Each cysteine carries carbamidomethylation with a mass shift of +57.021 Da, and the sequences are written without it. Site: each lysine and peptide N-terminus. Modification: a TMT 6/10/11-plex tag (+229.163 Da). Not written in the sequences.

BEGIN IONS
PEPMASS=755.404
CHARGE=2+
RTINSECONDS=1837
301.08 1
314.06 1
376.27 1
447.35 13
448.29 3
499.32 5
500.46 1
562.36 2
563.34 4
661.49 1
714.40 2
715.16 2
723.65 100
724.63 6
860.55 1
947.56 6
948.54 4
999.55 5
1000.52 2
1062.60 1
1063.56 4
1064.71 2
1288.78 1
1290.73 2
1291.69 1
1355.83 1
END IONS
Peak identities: 376.27 (y1 +K) | 447.35 (y2 +A) | 562.36 (y3 +D) | 661.49 (y4 +V) | 947.56 (y7 +SAQ) | 448.29 (b2 +AM[Oxidation]) | 563.34 (b3 +D) | 948.54 (b7) | 1063.56 (b8 +D) | 1064.71 (b8+i)
Sequence: AM[Oxidation]DSAQVDAK (confident)
Modifications: oxidation on M2; Formula: C57[13C]8H110N14[15N]2O22S; Share of listed intensity explained: 23%; From protein: Uncharacterized protein (PCAL00307_LOCUS5212, A0A7S3ZPH3); Organism: Pelagomonas calceolata; Measured neutral mass: 1508.793 Da; Specificity: one end was not made by the enzyme

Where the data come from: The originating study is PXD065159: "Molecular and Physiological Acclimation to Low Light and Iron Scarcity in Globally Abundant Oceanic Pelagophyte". Derived from Pelagomonas calceolata. Conditions of this sample: strain: CCMP1756; material: cells; medium: Aquil synthetic seawater; mixed conditions: iron replete, deplete and resupply at high and low light, day and night, plus pooled reference; fraction: 9. Proteins were cut into peptides with trypsin. The spectra come from LTQ Orbitrap Velos, and fragmentation was by CID. The fragment scans are low resolution (about ±0.5 m/z).